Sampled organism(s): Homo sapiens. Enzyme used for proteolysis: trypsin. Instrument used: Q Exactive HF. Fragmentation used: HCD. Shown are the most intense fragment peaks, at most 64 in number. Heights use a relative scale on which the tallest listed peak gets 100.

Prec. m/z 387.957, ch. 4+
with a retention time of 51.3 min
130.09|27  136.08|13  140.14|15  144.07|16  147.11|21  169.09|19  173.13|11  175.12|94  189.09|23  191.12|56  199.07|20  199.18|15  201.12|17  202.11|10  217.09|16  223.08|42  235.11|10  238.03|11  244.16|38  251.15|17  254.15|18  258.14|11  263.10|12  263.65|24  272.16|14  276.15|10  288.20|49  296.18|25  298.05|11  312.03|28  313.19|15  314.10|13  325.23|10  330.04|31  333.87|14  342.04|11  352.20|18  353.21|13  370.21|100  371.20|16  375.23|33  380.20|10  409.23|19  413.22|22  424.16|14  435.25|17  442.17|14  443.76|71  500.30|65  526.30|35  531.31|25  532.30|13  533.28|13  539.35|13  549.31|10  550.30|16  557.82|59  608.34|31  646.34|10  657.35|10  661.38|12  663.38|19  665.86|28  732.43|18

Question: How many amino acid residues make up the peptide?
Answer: It has 13 residues.

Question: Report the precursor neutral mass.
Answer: M = (m/z − 1.00728) × 4 = 1547.799 Da.

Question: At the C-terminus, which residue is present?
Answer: Residue: arginine (R).

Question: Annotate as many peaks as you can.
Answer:
175.12  y1 +R
409.23  y3 +PH
375.23  y6²⁺ +ALR
443.76  y7²⁺ +H
296.18  y7³⁺
500.30  y8²⁺ +I
333.87  y8³⁺
557.82  y9²⁺ +D
608.34  y10²⁺ +T
665.86  y11²⁺ +D
413.22  b11³⁺
732.43  y6-NH3
435.25  y7-NH3²⁺
549.31  y9-NH3²⁺
657.35  y11-NH3²⁺
191.12  a2

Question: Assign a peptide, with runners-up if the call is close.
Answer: AFDTDIHALRPHR (99%)

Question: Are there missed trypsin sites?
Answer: No, none.

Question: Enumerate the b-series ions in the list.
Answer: b11.

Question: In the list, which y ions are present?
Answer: y1, y3, y6, y7, y8, y9, y10 and y11.

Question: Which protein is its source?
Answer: Histidine ammonia-lyase (HAL, P42357), residues 347 to 359.